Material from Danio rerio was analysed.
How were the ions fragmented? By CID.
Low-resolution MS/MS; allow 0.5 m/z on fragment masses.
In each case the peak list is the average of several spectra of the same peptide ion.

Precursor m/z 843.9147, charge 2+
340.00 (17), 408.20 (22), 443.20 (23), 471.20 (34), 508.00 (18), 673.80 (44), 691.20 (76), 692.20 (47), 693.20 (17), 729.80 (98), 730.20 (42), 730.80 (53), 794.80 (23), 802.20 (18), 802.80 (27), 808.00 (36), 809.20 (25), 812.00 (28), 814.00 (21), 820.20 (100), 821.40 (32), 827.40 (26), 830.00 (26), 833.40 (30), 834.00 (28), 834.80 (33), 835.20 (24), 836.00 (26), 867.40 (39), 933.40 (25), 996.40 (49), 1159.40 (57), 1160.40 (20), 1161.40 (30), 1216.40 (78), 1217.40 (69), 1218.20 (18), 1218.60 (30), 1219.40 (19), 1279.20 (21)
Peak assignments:
| m/z | ion |
|---|---|
| 408.20 | y4 |
| 691.20 | y7 +GPE |
| 820.20 | y8 +E |
| 933.40 | y9 +I |
| 1159.40 | y11 +PE |
| 1216.40 | y12 +G |
| 729.80 | y14²⁺ +IE |
| 794.80 | y15²⁺ +E |
| 471.20 | b4 |
| 867.40 | b8 |
| 996.40 | b9 +E |
| 802.20 | y8-H2O |
| 443.20 | a4 |
| 834.80 | p-H2O²⁺ |
| 1160.40 | y11 13C |
| 1217.40 | y12 13C |
Sequence: VEIEGPEIEGPEGGFK
Probability correct: 99%
Not ruled out: n/a
PTMs: none
Chemical formula: C75H115N17O27
Cleavages seen: 8 of 15